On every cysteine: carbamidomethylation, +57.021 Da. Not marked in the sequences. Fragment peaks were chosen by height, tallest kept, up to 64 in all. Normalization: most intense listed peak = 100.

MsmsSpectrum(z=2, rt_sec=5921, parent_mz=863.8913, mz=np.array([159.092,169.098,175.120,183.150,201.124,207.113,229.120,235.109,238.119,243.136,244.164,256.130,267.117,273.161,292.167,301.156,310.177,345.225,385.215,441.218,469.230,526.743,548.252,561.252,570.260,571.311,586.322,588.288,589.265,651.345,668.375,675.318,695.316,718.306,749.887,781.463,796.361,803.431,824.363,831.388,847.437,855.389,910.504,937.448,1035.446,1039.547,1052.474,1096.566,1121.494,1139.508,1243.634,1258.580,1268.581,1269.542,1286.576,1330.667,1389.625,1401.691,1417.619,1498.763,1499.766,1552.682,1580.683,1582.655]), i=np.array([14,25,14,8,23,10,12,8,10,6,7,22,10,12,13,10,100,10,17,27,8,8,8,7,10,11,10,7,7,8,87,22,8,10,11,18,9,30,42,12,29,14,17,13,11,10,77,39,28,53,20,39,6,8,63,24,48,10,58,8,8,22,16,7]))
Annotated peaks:
y2 +YK	310.18
y3 +M	441.22
y4 +F	588.29
y5 +S	675.32
b4	548.25
b5 +F	695.32
b6 +E	824.36
b7 +L	937.45
b7 2+	469.23
b8 +D	1052.47
b8 2+	526.74
b9 +S	1139.51
b9 2+	570.26
b10 +F	1286.58
b11 +M	1417.62
b12 +Y	1580.68
y2-H2O	292.17
y12-H2O	1552.68
b8-NH3	1035.45
b9-H2O	1121.49
b9-H2O 2+	561.25
b10-NH3	1269.54
a10	1258.58
a11	1389.63
precursor-NH3 2+	855.39
int LD-CO	201.12
int SF-CO	207.11
int LD	229.12
int SF	235.11
int EL	243.14
Peptide call: RLDM(diox)FELDSFMYK (confidence 90%)
Elemental formula: C77H115N17O24S2
Precursor error: -3.6 ppm
Matched intensity: 58%
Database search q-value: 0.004

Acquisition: Source species: Bombyx mori. Recorded for this sample: material: whole animal; time: pupa, day 3 post-pupation; stage: pupa. The protein sample was treated with trypsin for digestion. The instrument in this experiment was Orbitrap Exploris 480; ions were fragmented by HCD.